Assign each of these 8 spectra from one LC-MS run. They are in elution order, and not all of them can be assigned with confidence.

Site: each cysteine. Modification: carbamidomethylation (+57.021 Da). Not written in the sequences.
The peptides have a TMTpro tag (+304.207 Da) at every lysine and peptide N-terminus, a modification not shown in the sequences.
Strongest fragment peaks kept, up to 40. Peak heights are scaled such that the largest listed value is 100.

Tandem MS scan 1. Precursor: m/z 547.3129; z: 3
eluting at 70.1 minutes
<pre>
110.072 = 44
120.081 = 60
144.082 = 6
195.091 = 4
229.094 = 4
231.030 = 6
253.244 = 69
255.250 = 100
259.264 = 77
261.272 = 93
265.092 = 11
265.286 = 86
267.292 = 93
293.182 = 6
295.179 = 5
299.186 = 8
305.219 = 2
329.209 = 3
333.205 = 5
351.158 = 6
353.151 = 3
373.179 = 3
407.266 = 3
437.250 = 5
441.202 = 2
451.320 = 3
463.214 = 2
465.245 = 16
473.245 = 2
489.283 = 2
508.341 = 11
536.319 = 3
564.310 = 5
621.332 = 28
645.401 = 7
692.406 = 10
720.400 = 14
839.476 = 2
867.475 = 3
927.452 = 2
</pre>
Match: CVGVFQHGK
Conf.: almost certain
Monoisotopic mass: 1638.9161 Da
Measured neutral mass: 1638.917 Da
Order not fixed by the main ion series: none
Peaks accounted for: imm F (120.08), imm H (110.07), b3 (621.33), b1 (465.25), b4 (720.40), y2 (508.34), a4 (692.41), y3 (645.40), b2 (564.31), a1 (437.25), y1 (451.32), a2 (536.32), b5 (867.48), a5 (839.48)

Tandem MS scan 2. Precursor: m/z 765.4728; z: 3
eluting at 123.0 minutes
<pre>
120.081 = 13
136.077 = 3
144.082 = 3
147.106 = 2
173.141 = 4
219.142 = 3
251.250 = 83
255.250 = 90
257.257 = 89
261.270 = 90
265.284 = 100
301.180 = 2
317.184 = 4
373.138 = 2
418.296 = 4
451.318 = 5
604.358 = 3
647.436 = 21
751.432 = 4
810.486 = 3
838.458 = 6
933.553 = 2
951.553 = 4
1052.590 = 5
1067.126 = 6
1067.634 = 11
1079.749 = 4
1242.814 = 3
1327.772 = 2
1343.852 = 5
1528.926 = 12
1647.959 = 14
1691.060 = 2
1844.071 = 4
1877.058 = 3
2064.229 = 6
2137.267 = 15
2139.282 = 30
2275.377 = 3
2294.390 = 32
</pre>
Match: LGEFSITYKPVK
Conf.: highly likely
Monoisotopic mass: 2293.3867 Da
Measured neutral mass: 2293.397 Da
Order not fixed by the main ion series: G2-E3, P10-V11
Peaks accounted for: precursor (2294.39), y3 (647.44), b9 (1647.96), imm F (120.08), b5 (838.46), b7 (1052.59), y1 (451.32), y6 (1343.85), b4 (751.43), b1 (418.30), y4 (1079.75), b11 (1844.07), b6 (951.55), y5 (1242.81), b3 (604.36), imm Y (136.08), b6-18 (933.55), y9 (1691.06)

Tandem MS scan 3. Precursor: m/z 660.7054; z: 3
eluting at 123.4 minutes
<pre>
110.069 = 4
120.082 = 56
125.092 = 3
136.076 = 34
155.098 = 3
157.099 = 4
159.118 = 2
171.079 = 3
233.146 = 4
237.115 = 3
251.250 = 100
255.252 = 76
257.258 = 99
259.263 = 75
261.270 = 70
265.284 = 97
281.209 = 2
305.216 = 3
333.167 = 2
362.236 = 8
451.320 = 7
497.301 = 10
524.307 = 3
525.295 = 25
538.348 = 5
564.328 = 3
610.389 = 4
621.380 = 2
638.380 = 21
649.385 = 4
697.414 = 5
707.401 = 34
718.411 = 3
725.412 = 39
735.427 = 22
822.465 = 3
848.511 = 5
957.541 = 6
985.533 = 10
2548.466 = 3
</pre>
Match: GYISPYFINT(-18.01)SK
Conf.: highly likely
Monoisotopic mass: 1979.1013 Da
Measured neutral mass: 1979.094 Da
Order not fixed by the main ion series: none
Peaks accounted for: imm F (120.08), b4 (725.41), imm Y (136.08), b4-18 (707.40), b2 (525.30), y4 (735.43), b3 (638.38), a2 (497.30), b6 (985.53), b1 (362.24), y1 (451.32), y5 (848.51), a4 (697.41), y2 (538.35), a3 (610.39), y4-17 (718.41), b5 (822.47), y3 (621.38)

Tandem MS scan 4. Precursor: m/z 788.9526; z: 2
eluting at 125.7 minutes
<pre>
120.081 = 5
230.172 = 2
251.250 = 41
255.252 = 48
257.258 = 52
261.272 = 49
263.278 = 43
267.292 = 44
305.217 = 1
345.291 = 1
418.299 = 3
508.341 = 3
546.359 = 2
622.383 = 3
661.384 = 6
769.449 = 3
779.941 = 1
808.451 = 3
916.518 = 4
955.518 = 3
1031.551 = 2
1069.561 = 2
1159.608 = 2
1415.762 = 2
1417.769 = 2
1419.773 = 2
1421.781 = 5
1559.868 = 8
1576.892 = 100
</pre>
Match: LQDFFNGK
Conf.: highly likely
Monoisotopic mass: 1575.8906 Da
Measured neutral mass: 1575.891 Da
Order not fixed by the main ion series: G7-K8
Peaks accounted for: precursor (1576.89), b3 (661.38), imm F (120.08), y5 (916.52), y3 (622.38), b1 (418.30), b4 (808.45), y4 (769.45), b5 (955.52), y2 (508.34), b6 (1069.56), b2 (546.36), y6 (1031.55), y7 (1159.61), precursor-18^2 (779.94)

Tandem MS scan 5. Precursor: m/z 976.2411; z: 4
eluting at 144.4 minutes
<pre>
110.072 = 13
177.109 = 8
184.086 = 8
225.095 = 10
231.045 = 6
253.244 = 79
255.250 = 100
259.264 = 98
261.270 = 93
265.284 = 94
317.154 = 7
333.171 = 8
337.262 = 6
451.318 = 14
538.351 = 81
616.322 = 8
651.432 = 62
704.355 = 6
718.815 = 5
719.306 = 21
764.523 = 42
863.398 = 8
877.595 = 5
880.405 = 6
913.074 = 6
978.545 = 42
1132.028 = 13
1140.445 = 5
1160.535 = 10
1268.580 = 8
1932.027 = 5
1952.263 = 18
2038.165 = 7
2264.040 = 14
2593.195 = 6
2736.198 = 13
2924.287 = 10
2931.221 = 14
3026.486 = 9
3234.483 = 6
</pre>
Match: E(-18.01)AESCDCLQGFQLTHSLGGGTGSGMGTLLISK
Conf.: less likely
Alternatives: EAE(-18.01)SCDCLQGFQLTHSLGGGTGSGMGTLLISK - less likely
Measured neutral mass: 3900.935 Da
Peaks accounted for, assuming the first: y2 (538.35), y3 (651.43), y4 (764.52), y1 (451.32), b24 (2736.20), imm H (110.07), b17^2 (1132.03), b26 (2924.29), b18^2 (1160.54), b5 (863.40), b3 (616.32), b29-17 (3234.48), y5 (877.60)

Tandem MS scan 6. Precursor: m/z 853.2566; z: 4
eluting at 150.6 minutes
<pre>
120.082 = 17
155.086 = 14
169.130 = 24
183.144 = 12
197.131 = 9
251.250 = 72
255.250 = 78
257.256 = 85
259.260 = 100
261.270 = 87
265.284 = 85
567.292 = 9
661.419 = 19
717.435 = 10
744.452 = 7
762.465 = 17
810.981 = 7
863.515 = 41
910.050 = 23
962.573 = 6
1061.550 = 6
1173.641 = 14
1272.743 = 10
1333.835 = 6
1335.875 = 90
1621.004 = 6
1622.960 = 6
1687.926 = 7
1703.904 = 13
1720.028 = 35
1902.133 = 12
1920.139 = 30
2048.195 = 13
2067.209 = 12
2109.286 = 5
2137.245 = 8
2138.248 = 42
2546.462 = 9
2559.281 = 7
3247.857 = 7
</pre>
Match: VETGVLKPGMVVTFAPVNVTTE(-18.01)VK
Conf.: less likely
Alternatives: VETGVLKPGMVVTFAPVNVTT(-18.01)EVK - less likely
Measured neutral mass: 3408.997 Da
Peaks accounted for, assuming the first: b15 (2138.25), y5 (863.52), b11 (1720.03), b13 (1920.14), b12^2 (910.05), y3 (661.42), y4 (762.47), imm F (120.08), b14 (2067.21), b13-18 (1902.13), y9 (1272.74), y4-18 (744.45), b10^2 (810.98), y6 (962.57)

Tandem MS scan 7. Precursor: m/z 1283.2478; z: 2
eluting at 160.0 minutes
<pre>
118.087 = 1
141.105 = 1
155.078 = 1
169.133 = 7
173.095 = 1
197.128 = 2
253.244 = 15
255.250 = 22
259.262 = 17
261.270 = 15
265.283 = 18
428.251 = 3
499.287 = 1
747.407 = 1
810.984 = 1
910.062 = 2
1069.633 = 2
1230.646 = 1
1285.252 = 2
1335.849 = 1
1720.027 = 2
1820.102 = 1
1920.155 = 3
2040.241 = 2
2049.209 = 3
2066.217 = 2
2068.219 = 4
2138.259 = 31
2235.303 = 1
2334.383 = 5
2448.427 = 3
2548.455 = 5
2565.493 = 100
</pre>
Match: VETGVLKPGMVVTFAPVNV
Conf.: almost certain
Monoisotopic mass: 2564.4897 Da
Measured neutral mass: 2564.481 Da
Order not fixed by the main ion series: V1-K7, P8-M10
Peaks accounted for: precursor (2565.49), b15 (2138.26), b17 (2334.38), y4 (428.25), b13 (1920.16), b18 (2448.43), b14-18 (2049.21), b15^2 (1069.63), b11 (1720.03), b12^2 (910.06), b7 (1335.85), b16 (2235.30), y5 (499.29), b10^2 (810.98), y12 (1230.65), y1 (118.09), y7 (747.41)

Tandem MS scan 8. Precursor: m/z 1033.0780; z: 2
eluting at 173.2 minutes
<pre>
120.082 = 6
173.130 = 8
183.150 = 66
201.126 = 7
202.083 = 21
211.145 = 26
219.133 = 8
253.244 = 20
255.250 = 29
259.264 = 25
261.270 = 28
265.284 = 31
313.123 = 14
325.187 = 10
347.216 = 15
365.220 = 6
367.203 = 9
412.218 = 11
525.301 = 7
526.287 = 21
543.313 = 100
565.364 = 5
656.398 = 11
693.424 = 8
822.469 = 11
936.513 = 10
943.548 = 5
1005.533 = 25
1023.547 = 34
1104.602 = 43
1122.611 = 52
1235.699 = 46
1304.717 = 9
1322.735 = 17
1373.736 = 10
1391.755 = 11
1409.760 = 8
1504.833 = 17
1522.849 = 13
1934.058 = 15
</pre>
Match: LFQENSVLSSLPLNSL
Conf.: almost certain
Monoisotopic mass: 2064.1428 Da
Measured neutral mass: 2064.141 Da
Order not fixed by the main ion series: L1-F2, P12-N14
Peaks accounted for: y5 (543.31), int LP-28 (183.15), b7 (1122.61), b8 (1235.70), b7-18 (1104.60), b6 (1023.55), int LP (211.15), b6-18 (1005.53), int NS (202.08), y5-17 (526.29), b11-18 (1504.83), b9 (1322.74), b15 (1934.06), b11 (1522.85), b10-18 (1391.76), int PLNS (412.22), y6 (656.40), b4 (822.47), int PLN (325.19), b5 (936.51), b9-18 (1304.72), y2 (219.13), b10 (1409.76), b3 (693.42), y2-18 (201.13), y5-18 (525.30), imm F (120.08), b2 (565.36), y9 (943.55)

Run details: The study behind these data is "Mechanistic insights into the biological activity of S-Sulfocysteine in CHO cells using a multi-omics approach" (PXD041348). Organism of origin: Cricetulus griseus. The sample: run type: fraction series; strain: CHO-K1 GS; material: cells; extract: tryptic peptides, high pH reversed-phase fraction; fraction: fraction 4. The digesting enzyme was trypsin. Mass spectrometer used: timsTOF Pro.